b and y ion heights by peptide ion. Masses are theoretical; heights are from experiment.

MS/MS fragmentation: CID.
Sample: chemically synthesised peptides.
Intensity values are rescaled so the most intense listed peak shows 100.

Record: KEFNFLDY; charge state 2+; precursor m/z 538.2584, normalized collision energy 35
BEGIN PEAKS
182.081 ... 37 [y1]
258.145 ... 2 [b2]
297.108 ... 62 [y2]
390.208 ... 6 [b6^2]
405.213 ... 10 [b3]
410.192 ... 15 [y3]
447.721 ... 21 [b7^2]
519.256 ... 14 [b4]
557.261 ... 13 [y4]
666.325 ... 24 [b5]
671.304 ... 6 [y5]
779.409 ... 88 [b6]
818.372 ... 4 [y6]
894.436 ... 100 [b7]
END PEAKS

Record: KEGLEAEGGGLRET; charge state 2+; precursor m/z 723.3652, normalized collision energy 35
BEGIN PEAKS
258.145 ... 9 [b2]
315.166 ... 2 [b3]
405.209 ... 7 [y3]
407.701 ... 3 [b8^2]
409.704 ... 3 [y8^2]
428.250 ... 10 [b4]
436.211 ... 1 [b9^2]
464.722 ... 2 [b10^2]
509.744 ... 2 [y10^2]
518.293 ... 4 [y4]
521.264 ... 2 [b11^2]
557.293 ... 23 [b5]
566.286 ... 2 [y11^2]
575.315 ... 12 [y5]
594.796 ... 2 [y12^2]
599.315 ... 31 [b12^2]
628.330 ... 15 [b6]
632.336 ... 15 [y6]
659.318 ... 7 [y13^2]
663.836 ... 44 [b13^2]
689.358 ... 100 [y7]
757.373 ... 33 [b7]
814.394 ... 4 [b8]
818.400 ... 49 [y8]
871.416 ... 8 [b9]
889.437 ... 94 [y9]
928.437 ... 3 [b10]
1018.480 ... 69 [y10]
1041.521 ... 9 [b11]
1131.564 ... 10 [y11]
1188.585 ... 75 [y12]
1197.622 ... 2 [b12]
1317.628 ... 53 [y13]
END PEAKS

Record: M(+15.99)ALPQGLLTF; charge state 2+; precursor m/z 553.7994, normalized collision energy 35
BEGIN PEAKS
166.086 ... 11 [y1]
219.080 ... 17 [b2]
267.134 ... 42 [y2]
332.164 ... 52 [b3]
380.218 ... 60 [y3]
429.217 ... 1 [b4]
493.302 ... 8 [y4]
614.297 ... 3 [b6]
678.382 ... 5 [y6]
727.381 ... 94 [b7]
775.435 ... 100 [y7]
840.465 ... 78 [b8]
941.512 ... 28 [b9]
959.556 ... 2 [y9]
END PEAKS

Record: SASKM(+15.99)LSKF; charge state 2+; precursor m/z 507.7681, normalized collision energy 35
BEGIN PEAKS
159.076 ... 11 [b2]
166.086 ... 15 [y1]
246.108 ... 4 [b3]
294.181 ... 26 [y2]
374.203 ... 11 [b4]
381.213 ... 26 [y3]
385.217 ... 11 [y6^2]
425.229 ... 56 [b8^2]
428.733 ... 100 [y7^2]
464.252 ... 19 [y8^2]
494.297 ... 11 [y4]
634.323 ... 30 [b6]
641.333 ... 22 [y5]
721.355 ... 74 [b7]
769.428 ... 7 [y6]
849.450 ... 19 [b8]
856.460 ... 30 [y7]
END PEAKS

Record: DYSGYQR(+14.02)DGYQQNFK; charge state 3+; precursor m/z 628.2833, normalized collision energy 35
BEGIN PEAKS
279.098 ... 8 [b2]
366.130 ... 3 [b3]
408.224 ... 1 [y3]
414.206 ... 4 [y6^2]
442.717 ... 2 [y7^2]
500.212 ... 3 [b8^2]
528.723 ... 2 [b9^2]
536.283 ... 4 [y4]
585.289 ... 6 [y9^2]
586.214 ... 3 [b5]
610.254 ... 17 [b10^2]
649.318 ... 8 [y10^2]
664.341 ... 4 [y5]
714.273 ... 1 [b6]
730.849 ... 8 [y11^2]
738.313 ... 2 [b12^2]
759.360 ... 25 [y12^2]
795.334 ... 2 [b13^2]
802.876 ... 100 [y13^2]
827.405 ... 2 [y6]
884.426 ... 4 [y7]
999.453 ... 3 [y8]
END PEAKS

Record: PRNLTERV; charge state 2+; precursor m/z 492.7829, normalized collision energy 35
BEGIN PEAKS
254.161 ... 14 [b2]
274.187 ... 29 [y2]
368.204 ... 7 [b3]
434.243 ... 100 [b7^2]
617.362 ... 7 [y5]
711.378 ... 50 [b6]
731.405 ... 36 [y6]
END PEAKS

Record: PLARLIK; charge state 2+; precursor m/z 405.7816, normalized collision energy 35
BEGIN PEAKS
147.113 ... 21 [y1]
211.144 ... 19 [b2]
260.197 ... 5 [y2]
276.187 ... 9 [b5^2]
282.181 ... 2 [b3]
300.713 ... 1 [y5^2]
332.729 ... 21 [b6^2]
357.255 ... 6 [y6^2]
373.281 ... 2 [y3]
438.282 ... 6 [b4]
529.382 ... 4 [y4]
551.366 ... 14 [b5]
600.419 ... 93 [y5]
664.450 ... 100 [b6]
713.503 ... 29 [y6]
END PEAKS

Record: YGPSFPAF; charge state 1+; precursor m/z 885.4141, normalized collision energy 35
BEGIN PEAKS
334.176 ... 37 [y3]
481.245 ... 15 [y4]
552.245 ... 100 [b5]
649.298 ... 3 [b6]
665.329 ... 49 [y6]
720.335 ... 28 [b7]
722.351 ... 3 [y7]
END PEAKS